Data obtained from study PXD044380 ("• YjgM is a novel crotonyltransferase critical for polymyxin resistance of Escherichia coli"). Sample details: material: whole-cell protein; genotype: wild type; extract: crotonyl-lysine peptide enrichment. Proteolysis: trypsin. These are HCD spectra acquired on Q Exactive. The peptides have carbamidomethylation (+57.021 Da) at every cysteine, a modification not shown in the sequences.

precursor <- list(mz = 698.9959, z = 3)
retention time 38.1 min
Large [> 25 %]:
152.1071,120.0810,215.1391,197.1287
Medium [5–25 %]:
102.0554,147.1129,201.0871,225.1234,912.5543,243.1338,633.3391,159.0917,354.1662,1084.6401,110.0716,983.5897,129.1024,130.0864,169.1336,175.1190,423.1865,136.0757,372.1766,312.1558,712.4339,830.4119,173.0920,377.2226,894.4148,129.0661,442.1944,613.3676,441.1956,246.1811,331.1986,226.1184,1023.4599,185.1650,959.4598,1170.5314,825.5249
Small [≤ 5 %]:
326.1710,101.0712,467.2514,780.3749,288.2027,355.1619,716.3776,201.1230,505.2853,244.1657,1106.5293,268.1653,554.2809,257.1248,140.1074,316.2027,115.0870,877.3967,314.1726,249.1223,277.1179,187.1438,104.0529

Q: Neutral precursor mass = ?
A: Multiplying (m/z − 1.00728) by 3 gives a neutral mass of 2093.966 Da.

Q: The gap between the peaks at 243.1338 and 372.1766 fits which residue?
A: The two peaks differ by 129.0428; this matches glutamate (E), residue mass 129.0426.

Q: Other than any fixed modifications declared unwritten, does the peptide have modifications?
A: Yes, this peptide carries crotonylation on K7 and oxidation on M11.

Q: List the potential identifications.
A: EIELEDK(cr)FENM(ox)GAQMVK (confidence 99%)

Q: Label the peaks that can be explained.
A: 101.0712 -> immonium Q | 102.0554 -> a1 | 104.0529 -> immonium M | 120.0810 -> immonium F | 129.1024 -> y1-18 | 130.0864 -> y1-17 | 147.1129 -> y1 | 215.1391 -> a2 | 225.1234 -> b2-18 | 243.1338 -> b2 | 246.1811 -> y2 | 257.1248 -> internal-GAQ | 354.1662 -> b3-18 | 372.1766 -> b3 | 377.2226 -> y3 | 423.1865 -> internal-EDK(cr)-18 | 441.1956 -> internal-EDK(cr) | 467.2514 -> b4-18 | 505.2853 -> y4 | 554.2809 -> internal-LEDK(cr) | 633.3391 -> y6 | 716.3776 -> y7-64 | 780.3749 -> y7 | 877.3967 -> y8-17 | 894.4148 -> y8 | 959.4598 -> y9-64 | 1023.4599 -> y9 | 1106.5293 -> y10-64 | 1170.5314 -> y10

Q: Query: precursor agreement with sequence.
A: Referenced to the computed m/z of 698.9956, the error is +0.4 ppm.